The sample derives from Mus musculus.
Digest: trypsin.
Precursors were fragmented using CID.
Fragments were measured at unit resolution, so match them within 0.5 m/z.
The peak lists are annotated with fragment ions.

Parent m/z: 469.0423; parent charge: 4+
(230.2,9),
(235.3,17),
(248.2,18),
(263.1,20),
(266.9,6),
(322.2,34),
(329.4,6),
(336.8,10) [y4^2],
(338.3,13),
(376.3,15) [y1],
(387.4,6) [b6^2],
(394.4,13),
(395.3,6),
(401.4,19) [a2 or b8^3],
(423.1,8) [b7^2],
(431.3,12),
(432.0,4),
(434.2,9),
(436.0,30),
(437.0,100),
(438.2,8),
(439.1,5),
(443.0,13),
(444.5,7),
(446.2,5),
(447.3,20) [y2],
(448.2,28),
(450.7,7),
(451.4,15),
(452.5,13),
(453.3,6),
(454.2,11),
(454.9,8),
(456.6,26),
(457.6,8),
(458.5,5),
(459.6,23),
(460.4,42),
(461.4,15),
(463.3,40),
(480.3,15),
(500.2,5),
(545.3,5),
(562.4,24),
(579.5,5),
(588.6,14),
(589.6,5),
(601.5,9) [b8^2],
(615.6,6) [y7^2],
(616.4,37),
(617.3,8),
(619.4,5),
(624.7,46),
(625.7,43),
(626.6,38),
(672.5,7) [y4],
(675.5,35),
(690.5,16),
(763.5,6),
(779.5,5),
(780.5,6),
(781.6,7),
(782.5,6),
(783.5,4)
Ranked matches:
1) (tmt)-KAASGEAK(tmt)PQAK(tmt): outside chance
2) K(tmt)AASGEAK(tmt)PQAK(tmt): outside chance
Neutral mass: 1872.140 Da